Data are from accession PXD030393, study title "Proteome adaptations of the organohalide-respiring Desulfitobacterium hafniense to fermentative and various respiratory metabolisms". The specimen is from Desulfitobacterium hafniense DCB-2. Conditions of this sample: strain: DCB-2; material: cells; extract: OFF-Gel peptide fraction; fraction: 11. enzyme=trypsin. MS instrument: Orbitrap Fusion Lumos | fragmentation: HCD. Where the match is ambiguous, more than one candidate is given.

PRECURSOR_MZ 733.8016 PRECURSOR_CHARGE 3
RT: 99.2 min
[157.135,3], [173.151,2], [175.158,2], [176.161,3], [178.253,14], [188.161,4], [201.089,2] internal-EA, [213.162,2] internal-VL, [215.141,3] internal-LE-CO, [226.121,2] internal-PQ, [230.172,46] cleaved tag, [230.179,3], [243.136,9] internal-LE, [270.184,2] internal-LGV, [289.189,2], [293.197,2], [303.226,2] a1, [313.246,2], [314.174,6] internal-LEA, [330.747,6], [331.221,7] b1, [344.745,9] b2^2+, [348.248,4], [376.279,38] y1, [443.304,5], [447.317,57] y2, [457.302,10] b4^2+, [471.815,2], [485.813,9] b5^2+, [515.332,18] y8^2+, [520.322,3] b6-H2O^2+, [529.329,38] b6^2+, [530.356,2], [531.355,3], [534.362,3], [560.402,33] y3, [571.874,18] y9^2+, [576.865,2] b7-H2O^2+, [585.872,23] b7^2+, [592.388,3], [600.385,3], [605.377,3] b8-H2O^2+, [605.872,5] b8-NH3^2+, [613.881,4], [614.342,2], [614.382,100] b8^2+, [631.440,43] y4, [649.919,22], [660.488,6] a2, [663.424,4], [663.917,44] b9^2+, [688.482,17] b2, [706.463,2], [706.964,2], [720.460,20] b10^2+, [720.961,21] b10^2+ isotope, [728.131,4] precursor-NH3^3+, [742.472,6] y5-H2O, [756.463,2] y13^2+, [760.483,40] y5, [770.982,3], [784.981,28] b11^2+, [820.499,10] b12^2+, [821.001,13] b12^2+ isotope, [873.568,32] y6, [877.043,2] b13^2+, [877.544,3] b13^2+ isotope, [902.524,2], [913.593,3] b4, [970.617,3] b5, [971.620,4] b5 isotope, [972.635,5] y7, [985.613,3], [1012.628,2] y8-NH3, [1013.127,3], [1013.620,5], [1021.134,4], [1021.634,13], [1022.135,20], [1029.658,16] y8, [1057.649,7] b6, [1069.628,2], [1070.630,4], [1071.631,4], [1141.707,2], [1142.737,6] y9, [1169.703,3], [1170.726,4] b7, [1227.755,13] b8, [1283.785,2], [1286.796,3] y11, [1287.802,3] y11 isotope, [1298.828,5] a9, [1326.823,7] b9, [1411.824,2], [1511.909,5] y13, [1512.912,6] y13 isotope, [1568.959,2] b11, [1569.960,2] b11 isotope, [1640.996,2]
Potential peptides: {"[TMT6plex]-TK[TMT6plex]PQGSLGVLEALAK[TMT6plex]": 0.99}
Theoretical neutral mass: 2198.3607 Da; Precursor error: +10.1 ppm; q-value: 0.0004; From protein: Nicotinate-nucleotide--dimethylbenzimidazole phosphoribosyltransferase (cobT, B8G2F3); Residues: 48-62; Peptide ends: one end was not made by the enzyme